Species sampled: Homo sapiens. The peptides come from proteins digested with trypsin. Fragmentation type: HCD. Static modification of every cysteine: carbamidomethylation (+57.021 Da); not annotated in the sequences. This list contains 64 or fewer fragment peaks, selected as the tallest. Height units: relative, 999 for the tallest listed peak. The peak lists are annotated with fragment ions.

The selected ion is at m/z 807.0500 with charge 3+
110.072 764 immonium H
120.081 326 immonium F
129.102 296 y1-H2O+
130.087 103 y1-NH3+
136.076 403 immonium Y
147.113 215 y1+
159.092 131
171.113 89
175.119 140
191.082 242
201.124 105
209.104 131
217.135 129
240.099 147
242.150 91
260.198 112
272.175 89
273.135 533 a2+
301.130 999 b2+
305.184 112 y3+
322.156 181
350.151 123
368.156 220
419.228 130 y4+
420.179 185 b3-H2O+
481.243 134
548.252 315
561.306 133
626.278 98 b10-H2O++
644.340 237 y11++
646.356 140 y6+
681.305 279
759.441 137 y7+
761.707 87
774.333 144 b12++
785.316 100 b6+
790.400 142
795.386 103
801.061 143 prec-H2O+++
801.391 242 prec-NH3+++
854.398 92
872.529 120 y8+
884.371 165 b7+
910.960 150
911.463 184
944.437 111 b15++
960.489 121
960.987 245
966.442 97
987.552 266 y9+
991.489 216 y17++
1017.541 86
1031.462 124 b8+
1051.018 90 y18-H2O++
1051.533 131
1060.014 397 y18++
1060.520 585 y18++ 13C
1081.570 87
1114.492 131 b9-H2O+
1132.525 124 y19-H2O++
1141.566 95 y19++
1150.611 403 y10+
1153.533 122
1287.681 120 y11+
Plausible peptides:
* HYHSMEVFTHYDLLNLNGTK (0.99)
Modifications: none | Elemental formula: C109H159N29O32S | Precursor mass error: -6.0 ppm | Intensity explained: 65% | Cleavages seen: 16 of 19 | Species: Homo sapiens | Precursor neutral mass: 2418.128 Da | Order not fixed by the main ion series: S4-E6, G18-T19